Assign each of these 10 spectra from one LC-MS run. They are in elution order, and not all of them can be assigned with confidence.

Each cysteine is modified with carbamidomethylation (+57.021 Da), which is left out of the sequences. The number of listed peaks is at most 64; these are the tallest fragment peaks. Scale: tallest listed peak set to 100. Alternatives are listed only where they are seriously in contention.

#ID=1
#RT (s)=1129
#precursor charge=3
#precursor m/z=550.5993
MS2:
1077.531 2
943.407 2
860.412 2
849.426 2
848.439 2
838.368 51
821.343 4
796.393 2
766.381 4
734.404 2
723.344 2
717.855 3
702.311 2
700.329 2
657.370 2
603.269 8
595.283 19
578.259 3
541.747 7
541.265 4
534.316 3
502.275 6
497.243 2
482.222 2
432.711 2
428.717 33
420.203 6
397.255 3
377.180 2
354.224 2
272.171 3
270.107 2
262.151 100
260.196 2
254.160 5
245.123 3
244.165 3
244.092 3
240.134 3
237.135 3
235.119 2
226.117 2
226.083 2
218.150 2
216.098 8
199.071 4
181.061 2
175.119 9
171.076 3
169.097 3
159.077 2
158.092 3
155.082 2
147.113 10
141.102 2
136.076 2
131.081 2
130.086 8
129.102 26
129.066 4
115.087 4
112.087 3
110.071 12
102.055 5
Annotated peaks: 147.11: y1+, 260.20: y2+, 397.26: y3+, 534.32: y4+, 734.40: y6+, 849.43: y7+, 1077.53: y9+, 717.86: y12++, 216.10: b2+, 702.31: b6+, 129.10: y1-H2O+, 130.09: y1-NH3+, 199.07: b2-NH3+, 102.06: immonium E, 110.07: immonium H
Top hit: TNNDKEVN(deam)AEHHIK
Estimated probability: 80%

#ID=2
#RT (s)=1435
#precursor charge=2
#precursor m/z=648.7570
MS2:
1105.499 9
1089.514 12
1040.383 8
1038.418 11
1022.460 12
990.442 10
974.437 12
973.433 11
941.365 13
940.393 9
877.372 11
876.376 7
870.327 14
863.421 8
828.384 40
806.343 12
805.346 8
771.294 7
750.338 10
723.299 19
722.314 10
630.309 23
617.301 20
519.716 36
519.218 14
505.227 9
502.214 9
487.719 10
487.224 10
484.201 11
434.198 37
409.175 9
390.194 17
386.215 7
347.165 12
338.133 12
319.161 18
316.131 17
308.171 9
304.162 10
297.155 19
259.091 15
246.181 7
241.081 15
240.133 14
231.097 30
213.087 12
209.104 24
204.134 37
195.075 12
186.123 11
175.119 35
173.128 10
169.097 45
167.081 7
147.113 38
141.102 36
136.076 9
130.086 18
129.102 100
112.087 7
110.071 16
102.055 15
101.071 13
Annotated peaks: 147.11: y1+, 204.13: y2+, 319.16: y3+, 390.19: y4+, 505.23: y5+, 723.30: y7+, 870.33: y8+, 941.37: y9+, 1038.42: y10+, 519.72: y10++, 259.09: b2+, 129.10: y1-H2O+, 130.09: y1-NH3+, 186.12: y2-H2O+, 487.22: y5-H2O+, 877.37: y9-CH4SO+, 487.72: y10-CH4SO++, 241.08: b2-H2O+, 338.13: b3-H2O+, 409.18: b4-H2O+, 102.06: a1+, 231.10: a2+, 316.13: PAM(ox) internal
Top hit: EEPAM(ox)SMDAN(deam)GK
Estimated probability: 98%

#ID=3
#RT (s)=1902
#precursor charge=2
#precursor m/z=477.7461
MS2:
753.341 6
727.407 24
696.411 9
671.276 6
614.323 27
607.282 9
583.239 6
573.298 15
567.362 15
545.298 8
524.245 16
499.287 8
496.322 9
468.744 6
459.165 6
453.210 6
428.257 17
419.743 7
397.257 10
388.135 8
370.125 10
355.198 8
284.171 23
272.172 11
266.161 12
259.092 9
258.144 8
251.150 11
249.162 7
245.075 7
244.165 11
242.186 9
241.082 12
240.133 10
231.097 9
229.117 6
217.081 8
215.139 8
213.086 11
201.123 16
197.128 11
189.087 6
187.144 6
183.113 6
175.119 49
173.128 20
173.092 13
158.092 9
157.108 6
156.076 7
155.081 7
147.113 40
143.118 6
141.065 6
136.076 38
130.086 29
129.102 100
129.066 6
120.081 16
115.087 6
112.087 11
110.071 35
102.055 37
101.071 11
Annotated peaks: 147.11: y1+, 284.17: y2+, 397.26: y3+, 496.32: y4+, 567.36: y5+, 696.41: y6+, 259.09: b2+, 388.14: b3+, 459.17: b4+, 129.10: y1-H2O+, 130.09: y1-NH3+, 266.16: y2-H2O+, 241.08: b2-H2O+, 370.13: b3-H2O+, 231.10: a2+, 468.74: precursor-H2O++, 102.06: immonium E, 110.07: immonium H
Top hit: (fo)-ETEAVIHK
Estimated probability: 75%
Next best: ET(fo)EAVIHK 10%

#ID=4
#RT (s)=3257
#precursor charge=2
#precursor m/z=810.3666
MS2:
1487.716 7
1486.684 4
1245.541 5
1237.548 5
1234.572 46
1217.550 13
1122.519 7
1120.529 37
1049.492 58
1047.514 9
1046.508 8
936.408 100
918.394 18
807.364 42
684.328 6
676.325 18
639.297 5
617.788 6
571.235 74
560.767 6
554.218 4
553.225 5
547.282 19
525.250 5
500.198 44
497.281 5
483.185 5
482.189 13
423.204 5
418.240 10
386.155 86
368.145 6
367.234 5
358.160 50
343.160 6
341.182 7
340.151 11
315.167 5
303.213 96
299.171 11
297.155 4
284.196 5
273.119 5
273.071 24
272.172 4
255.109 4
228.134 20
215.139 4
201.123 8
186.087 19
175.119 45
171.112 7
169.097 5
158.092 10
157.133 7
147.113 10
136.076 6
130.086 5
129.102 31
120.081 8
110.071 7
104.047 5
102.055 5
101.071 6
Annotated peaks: 175.12: y1+, 303.21: y2+, 418.24: y3+, 547.28: y4+, 676.33: y5+, 807.36: y6+, 936.41: y7+, 1049.49: y8+, 525.25: y8++, 1120.53: y9+, 560.77: y9++, 1234.57: y10+, 617.79: y10++, 273.07: b2+, 386.16: b3+, 500.20: b4+, 571.24: b5+, 158.09: y1-NH3+, 918.39: y7-H2O+, 1217.55: y10-NH3+, 368.15: b3-H2O+, 482.19: b4-H2O+, 553.23: b5-H2O+, 358.16: a3+, 186.09: NA internal, 228.13: IN internal, 299.17: INA internal, 343.16: DIN internal, 102.06: immonium E
Top hit: (fo)-EDINAIEMEEDKR
Estimated probability: 90%

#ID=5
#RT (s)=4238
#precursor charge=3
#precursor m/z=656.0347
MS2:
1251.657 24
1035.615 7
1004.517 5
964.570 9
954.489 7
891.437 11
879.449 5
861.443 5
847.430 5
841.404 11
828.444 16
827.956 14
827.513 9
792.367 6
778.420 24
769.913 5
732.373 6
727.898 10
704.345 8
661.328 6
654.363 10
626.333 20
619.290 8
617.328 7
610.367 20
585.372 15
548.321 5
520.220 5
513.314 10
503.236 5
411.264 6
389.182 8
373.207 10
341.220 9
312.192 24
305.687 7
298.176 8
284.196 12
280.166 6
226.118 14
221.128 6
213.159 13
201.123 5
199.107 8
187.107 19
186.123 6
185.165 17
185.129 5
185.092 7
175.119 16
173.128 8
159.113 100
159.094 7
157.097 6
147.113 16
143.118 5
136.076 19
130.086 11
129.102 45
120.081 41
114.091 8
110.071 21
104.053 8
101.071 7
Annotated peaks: 175.12: y1+, 585.37: y5+, 827.51: y7+, 964.57: y8+, 1035.62: y9+, 654.36: y12++, 727.90: y13++, 778.42: y14++, 827.96: y15++, 199.11: b2+, 312.19: b3+, 411.26: b4+, 769.91: y14-NH3++, 284.20: a3+, 280.17: PSL-H2O internal, 298.18: PSL internal, 110.07: immonium H, 120.08: immonium F
Top hit: (fo)-VALVTFNSAAHNKPSLIR
Estimated probability: 85%

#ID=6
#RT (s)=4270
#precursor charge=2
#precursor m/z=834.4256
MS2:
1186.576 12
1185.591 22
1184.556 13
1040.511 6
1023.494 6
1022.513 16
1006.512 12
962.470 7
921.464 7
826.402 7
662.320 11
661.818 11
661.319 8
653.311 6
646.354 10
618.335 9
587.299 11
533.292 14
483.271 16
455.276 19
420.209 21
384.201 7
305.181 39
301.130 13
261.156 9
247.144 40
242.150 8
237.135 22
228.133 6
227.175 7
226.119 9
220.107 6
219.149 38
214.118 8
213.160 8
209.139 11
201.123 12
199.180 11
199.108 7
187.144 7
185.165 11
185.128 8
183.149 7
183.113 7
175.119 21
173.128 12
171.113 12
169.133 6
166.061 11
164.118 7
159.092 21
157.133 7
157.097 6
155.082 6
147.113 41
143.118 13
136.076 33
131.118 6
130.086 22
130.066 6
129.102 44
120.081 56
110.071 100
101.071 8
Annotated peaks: 147.11: y1+, 305.18: y3+, 420.21: y4+, 533.29: y5+, 921.46: y8+, 1022.51: y9+, 661.82: y11++, 247.14: b2+, 483.27: b4+, 129.10: y1-H2O+, 130.09: y1-NH3+, 653.31: y11-NH3++, 219.15: a2+, 455.28: a4+, 199.18: LL-CO internal, 209.14: VH-CO internal, 227.18: LL internal, 237.14: VH internal, 301.13: HY internal, 384.20: FVH internal, 110.07: immonium H, 120.08: immonium F, 136.08: immonium Y, 159.09: immonium W, 662.32: y11++ 13C
Top hit: VFVHYTGW(diox)LLDGTK
Estimated probability: 85%

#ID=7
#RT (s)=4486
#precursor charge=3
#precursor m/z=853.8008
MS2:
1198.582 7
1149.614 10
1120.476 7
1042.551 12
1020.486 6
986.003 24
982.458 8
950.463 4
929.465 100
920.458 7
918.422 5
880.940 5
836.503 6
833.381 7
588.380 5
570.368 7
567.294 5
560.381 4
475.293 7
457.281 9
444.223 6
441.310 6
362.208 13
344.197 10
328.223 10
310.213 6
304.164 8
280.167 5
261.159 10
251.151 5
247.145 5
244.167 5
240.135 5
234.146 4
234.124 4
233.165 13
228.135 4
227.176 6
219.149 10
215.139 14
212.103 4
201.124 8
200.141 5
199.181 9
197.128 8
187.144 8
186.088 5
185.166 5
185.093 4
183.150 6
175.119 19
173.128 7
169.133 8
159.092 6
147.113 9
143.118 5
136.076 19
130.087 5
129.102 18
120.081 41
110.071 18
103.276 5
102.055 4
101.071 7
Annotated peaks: 175.12: y1+, 1020.49: y10+, 880.94: y18++, 929.47: y19++, 986.00: y20++, 1042.55: y21++, 1149.61: y23++, 261.16: b2+, 362.21: b3+, 475.29: b4+, 588.38: b5+, 920.46: y19-H2O++, 344.20: b3-H2O+, 457.28: b4-H2O+, 570.37: b5-H2O+, 233.17: a2+, 560.38: a5+, 185.09: SP internal, 186.09: GGA internal, 187.14: IT-CO internal, 197.13: IT-H2O internal, 199.18: LL-CO internal, 212.10: PGG internal, 215.14: IT internal, 227.18: LL internal, 310.21: ITL-H2O internal, 328.22: ITL internal, 441.31: ITLL internal, 101.07: immonium Q, 120.08: immonium F
Top hit: FITLLLPGGAQTAVRPGSPSTSTMR via the M+1 peak
Estimated probability: 90%

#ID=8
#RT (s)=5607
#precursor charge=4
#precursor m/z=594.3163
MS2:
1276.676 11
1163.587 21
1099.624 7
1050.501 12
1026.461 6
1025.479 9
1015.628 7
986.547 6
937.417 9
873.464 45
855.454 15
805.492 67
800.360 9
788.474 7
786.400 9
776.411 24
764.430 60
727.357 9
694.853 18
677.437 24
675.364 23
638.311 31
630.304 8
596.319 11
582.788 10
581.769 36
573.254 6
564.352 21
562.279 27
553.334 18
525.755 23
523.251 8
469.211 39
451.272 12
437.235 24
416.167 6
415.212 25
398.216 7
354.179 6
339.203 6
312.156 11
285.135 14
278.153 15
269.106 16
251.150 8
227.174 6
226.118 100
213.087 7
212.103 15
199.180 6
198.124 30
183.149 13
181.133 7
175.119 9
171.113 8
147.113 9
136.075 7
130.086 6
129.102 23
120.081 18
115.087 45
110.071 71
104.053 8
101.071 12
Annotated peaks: 147.11: y1+, 278.15: y2+, 415.21: y3+, 562.28: y4+, 675.36: y5+, 776.41: y6+, 873.46: y7+, 437.24: y7++, 986.55: y8+, 1099.62: y9+, 226.12: b2+, 1025.48: b9+, 581.77: b10++, 638.31: b11++, 694.85: b12++, 129.10: y1-H2O+, 130.09: y1-NH3+, 855.45: y7-H2O+, 573.25: b10-NH3++, 198.12: a2+, 199.18: LL-CO internal, 227.17: LL internal, 251.15: HL internal, 269.11: MH internal, 285.14: FH internal, 354.18: QPQ internal, 398.22: LFH internal, 596.32: PTLFH internal, 727.36: PTLFHM internal, 101.07: immonium Q, 104.05: immonium M, 110.07: immonium H, 120.08: immonium F
Top hit: PQPQQDSLMHLLIPTLFHMK
Estimated probability: 99%

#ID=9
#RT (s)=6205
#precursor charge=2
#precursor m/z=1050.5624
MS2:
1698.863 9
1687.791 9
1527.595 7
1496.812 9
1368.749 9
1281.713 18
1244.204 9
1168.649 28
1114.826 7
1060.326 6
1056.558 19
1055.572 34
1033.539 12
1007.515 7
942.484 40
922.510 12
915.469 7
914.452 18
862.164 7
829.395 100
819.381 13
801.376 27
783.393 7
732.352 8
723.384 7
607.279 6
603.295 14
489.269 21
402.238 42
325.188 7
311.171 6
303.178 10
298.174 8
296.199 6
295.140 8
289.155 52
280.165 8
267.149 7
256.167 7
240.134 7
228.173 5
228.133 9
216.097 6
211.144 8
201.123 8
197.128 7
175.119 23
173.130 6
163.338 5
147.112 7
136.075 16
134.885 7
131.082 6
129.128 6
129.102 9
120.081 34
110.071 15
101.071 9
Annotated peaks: 175.12: y1+, 303.18: y2+, 603.30: y4+, 829.40: y6+, 942.48: y7+, 1055.57: y8+, 1168.65: y9+, 1281.71: y10+, 1368.75: y11+, 1496.81: y12+, 1698.86: y14+, 289.16: b2+, 402.24: b3+, 489.27: b4+, 732.35: b6+, 819.38: b7+, 801.38: b7-H2O+, 914.45: b8-H2O+, 173.13: LS-CO internal, 201.12: LS internal, 211.14: LP internal, 216.10: QS internal, 101.07: immonium Q, 110.07: immonium H, 120.08: immonium F, 136.08: immonium Y
Top hit: (fo)-FLLSDQSLLLLPEYHQR
Estimated probability: 90%

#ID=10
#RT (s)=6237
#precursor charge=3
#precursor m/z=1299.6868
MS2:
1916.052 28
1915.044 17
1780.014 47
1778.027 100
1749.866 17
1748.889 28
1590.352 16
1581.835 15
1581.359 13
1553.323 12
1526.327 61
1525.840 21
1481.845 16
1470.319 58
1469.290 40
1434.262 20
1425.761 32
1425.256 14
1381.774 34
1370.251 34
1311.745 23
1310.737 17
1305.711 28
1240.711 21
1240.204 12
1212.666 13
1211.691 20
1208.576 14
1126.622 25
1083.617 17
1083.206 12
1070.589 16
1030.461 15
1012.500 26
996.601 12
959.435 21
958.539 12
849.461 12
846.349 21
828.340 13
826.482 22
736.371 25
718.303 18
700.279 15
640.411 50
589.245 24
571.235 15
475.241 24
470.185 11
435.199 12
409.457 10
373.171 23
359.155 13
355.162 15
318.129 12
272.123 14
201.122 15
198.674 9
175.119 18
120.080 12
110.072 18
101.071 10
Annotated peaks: 175.12: y1+, 640.41: y6+, 826.48: y7+, 996.60: y9+, 1083.62: y10+, 1212.67: y11+, 1311.75: y12+, 1481.85: y14+, 1916.05: y18+, 958.54: y18++, 1070.59: y20++, 1240.20: y23++, 1305.71: y24++, 1370.25: y25++, 1434.26: y26++, 1526.33: y28++, 1590.35: y29++, 272.12: b3+, 373.17: b4+, 589.25: b6+, 718.30: b7+, 846.35: b8+, 959.44: b9+, 1030.46: b10+, 1208.58: b22++, 1425.26: y26-H2O++, 1425.76: y26-NH3++, 1581.36: y29-H2O++, 1581.84: y29-NH3++, 355.16: b4-H2O+, 470.19: b5-H2O+, 571.24: b6-H2O+, 700.28: b7-H2O+, 828.34: b8-H2O+, 201.12: VT internal, 318.13: TDT internal, 359.16: TEQ internal, 475.24: ISHH internal, 101.07: immonium Q, 110.07: immonium H, 1240.71: y23++ 13C
Top hit: GDVTDTEQLAQEMLIISHHPSLVAVQ(deam)SGLWPALLAR
Estimated probability: 60%
Next best: GDVTDTEQLAQEMLIISHHPSLVAVQSGLWPALLAR via the M+1 peak 15%

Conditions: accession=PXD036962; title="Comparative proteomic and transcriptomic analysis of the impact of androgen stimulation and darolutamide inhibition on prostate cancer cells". The sample originates from Homo sapiens. Digest: trypsin. Data were collected with HCD fragmentation on Q Exactive Plus.